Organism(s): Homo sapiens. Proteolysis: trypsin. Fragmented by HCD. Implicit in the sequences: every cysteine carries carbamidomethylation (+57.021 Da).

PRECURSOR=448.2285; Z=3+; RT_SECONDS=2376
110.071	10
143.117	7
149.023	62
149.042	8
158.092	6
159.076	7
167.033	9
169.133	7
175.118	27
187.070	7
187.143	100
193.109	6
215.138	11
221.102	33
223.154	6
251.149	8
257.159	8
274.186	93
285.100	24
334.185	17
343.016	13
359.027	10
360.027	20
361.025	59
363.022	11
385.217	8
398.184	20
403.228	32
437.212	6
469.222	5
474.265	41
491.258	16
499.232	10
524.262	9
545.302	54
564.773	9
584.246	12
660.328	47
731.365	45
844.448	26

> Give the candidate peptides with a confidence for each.
TLM(ox)HLADAAEVR - firm, 99%

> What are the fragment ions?
110.071 (immonium H), 158.092 (y1-NH3), 159.076 (internal-AD-CO), 175.118 (y1), 187.070 (internal-AD), 187.143 (a2), 215.138 (b2), 223.154 (internal-HL-CO), 251.149 (internal-HL), 257.159 (y2-NH3), 274.186 (y2), 285.100 (internal-M(ox)H), 385.217 (y3-H2O), 398.184 (internal-LM(ox)H), 403.228 (y3), 437.212 (internal-HLAD), 469.222 (internal-M(ox)HLA), 474.265 (y4), 491.258 (y9 2+), 499.232 (b4), 545.302 (y5), 564.773 (y10 2+), 660.328 (y6), 731.365 (y7), 844.448 (y8)

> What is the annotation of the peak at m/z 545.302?
The annotation at m/z 545.302 is y5, which stands for the last 5 residues (AAEVR), charge 1+.